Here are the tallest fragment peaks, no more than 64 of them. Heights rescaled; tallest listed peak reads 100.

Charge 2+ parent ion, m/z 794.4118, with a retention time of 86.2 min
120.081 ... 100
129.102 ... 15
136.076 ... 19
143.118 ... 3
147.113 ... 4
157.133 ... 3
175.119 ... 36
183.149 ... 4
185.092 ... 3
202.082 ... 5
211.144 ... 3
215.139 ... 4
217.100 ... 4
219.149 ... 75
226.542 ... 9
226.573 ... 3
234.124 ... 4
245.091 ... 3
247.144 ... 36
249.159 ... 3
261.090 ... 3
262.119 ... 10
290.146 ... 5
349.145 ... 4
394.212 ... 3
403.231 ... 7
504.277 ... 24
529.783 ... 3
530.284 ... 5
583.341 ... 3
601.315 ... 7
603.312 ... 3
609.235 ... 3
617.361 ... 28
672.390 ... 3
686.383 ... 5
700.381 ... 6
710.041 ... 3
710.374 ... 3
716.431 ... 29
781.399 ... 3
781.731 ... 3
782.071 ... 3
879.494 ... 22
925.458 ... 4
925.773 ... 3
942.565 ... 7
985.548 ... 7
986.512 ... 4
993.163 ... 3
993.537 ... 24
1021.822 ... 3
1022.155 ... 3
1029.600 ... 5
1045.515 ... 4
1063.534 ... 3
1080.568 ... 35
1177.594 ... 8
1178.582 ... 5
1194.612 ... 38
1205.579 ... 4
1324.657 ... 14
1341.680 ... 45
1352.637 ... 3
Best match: FVFNSNYVITLDR
Probability: 99%
Modifications: none | Chemical formula: C74H110N18O21 | Theoretical neutral mass: 1586.8093 Da | Share of listed intensity explained: 77% | Cleavages seen: 11 of 12 | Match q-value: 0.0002 | Protein: Adenine specific DNA methylase Mod (Ferpe_0568, H9UB09) | Location: 302-314 | Taxon: Fervidobacterium pennivorans
Peaks accounted for:
120.081 ... 100 immonium F
129.102 ... 15 ?
136.076 ... 19 immonium Y
143.118 ... 3 ?
147.113 ... 4 ?
157.133 ... 3 ?
175.119 ... 36 y1+
183.149 ... 4 ?
185.092 ... 3 ?
202.082 ... 5 internal NS
211.144 ... 3 ?
215.139 ... 4 internal IT
217.100 ... 4 ?
219.149 ... 75 a2+
226.542 ... 9 ?
226.573 ... 3 ?
234.124 ... 4 internal FN-CO
245.091 ... 3 ?
247.144 ... 36 b2+
249.159 ... 3 ?
261.090 ... 3 ?
262.119 ... 10 internal FN
290.146 ... 5 y2+
349.145 ... 4 ?
394.212 ... 3 b3+
403.231 ... 7 y3+
504.277 ... 24 y4+
529.783 ... 3 ?
530.284 ... 5 ?
583.341 ... 3 ?
601.315 ... 7 ?
603.312 ... 3 ?
609.235 ... 3 ?
617.361 ... 28 y5+
672.390 ... 3 ?
686.383 ... 5 ?
700.381 ... 6 ?
710.041 ... 3 ?
710.374 ... 3 ?
716.431 ... 29 y6+
781.399 ... 3 ?
781.731 ... 3 ?
782.071 ... 3 ?
879.494 ... 22 y7+
925.458 ... 4 ?
925.773 ... 3 ?
942.565 ... 7 ?
985.548 ... 7 ?
986.512 ... 4 ?
993.163 ... 3 ?
993.537 ... 24 y8+
1021.822 ... 3 ?
1022.155 ... 3 ?
1029.600 ... 5 ?
1045.515 ... 4 ?
1063.534 ... 3 y9-NH3+
1080.568 ... 35 y9+
1177.594 ... 8 y10-NH3+
1178.582 ... 5 ?
1194.612 ... 38 y10+
1205.579 ... 4 ?
1324.657 ... 14 y11-NH3+
1341.680 ... 45 y11+
1352.637 ... 3 ?

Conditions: The sample material stems from Fervidobacterium pennivorans DSM 9078. Experimental condition: strain: DSM 9078; genome: CP003260. Enzymatic digestion was performed using trypsin. Spectra were acquired on Orbitrap Exploris 480.